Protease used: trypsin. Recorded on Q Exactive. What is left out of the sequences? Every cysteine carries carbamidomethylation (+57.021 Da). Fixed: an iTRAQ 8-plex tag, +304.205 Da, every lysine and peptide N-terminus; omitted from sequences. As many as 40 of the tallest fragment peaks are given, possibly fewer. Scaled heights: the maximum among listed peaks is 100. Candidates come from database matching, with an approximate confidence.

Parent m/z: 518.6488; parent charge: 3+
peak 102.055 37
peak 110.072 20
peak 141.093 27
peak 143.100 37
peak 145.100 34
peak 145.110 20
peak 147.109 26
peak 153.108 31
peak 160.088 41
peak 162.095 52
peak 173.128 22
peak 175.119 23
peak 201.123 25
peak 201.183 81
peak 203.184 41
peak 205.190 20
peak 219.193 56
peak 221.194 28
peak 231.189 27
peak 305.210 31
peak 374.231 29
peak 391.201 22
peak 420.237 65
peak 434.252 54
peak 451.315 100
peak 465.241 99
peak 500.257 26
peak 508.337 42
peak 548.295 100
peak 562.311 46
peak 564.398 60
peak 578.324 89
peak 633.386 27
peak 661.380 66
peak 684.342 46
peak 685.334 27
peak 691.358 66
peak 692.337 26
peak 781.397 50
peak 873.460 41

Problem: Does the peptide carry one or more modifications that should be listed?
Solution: Modifications to report: none.

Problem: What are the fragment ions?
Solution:
m/z 451.315: y1 +K
m/z 564.398: y2 +L
m/z 374.231: y7+++
m/z 434.252: b1 +E
m/z 562.311: b2 +Q
m/z 691.358: b3 +E
m/z 873.460: b5-H2O
m/z 102.055: immonium E
m/z 305.210: cleaved tag

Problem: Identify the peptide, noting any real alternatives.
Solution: EQEVTVLK [high, 99%]